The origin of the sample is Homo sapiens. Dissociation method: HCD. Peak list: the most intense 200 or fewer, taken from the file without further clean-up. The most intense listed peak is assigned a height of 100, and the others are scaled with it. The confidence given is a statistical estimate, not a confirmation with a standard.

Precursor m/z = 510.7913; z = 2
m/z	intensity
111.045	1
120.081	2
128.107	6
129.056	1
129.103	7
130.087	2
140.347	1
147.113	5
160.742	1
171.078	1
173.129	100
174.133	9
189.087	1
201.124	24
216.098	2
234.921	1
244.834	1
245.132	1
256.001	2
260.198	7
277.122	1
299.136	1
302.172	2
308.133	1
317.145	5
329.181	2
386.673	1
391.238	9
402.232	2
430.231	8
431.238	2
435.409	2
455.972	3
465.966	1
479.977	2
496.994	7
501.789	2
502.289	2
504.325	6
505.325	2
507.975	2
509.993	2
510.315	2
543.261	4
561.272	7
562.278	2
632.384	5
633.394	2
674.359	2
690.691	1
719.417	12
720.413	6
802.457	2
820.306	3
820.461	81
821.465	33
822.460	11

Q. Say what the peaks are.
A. y1 +K at 147.113, y2 +L at 260.198, y3 +M at 391.238, y4 +L at 504.325, y5 +Q at 632.384, y6 +S at 719.417, y7 +T at 820.461, b2 +TV at 201.124, b3 +T at 302.172, y1-H2O at 129.103, y1-NH3 at 130.087, y7-H2O at 802.457, a2 at 173.129, prec-H2O(2+) at 501.789, internal TS-H2O at 171.078, internal TS at 189.087, internal SQ at 216.098, internal LM at 245.132, internal TSQ-H2O at 299.136, internal TSQ at 317.145, internal SQL at 329.181, internal TSQL at 430.231, a2 isotope at 174.133, internal TSQL isotope at 431.238, prec-H2O(2+) isotope at 502.289, y4 isotope at 505.325, y7 isotope at 821.465

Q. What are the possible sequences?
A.
  TVTSQLMLK | 99%

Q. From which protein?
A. Cell adhesion molecule 1 (CADM1, Q9BY67), residues 200 to 208.

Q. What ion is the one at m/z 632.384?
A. What appears at m/z 632.384 is y5, namely the last 5 residues (QLMLK), charge 1+.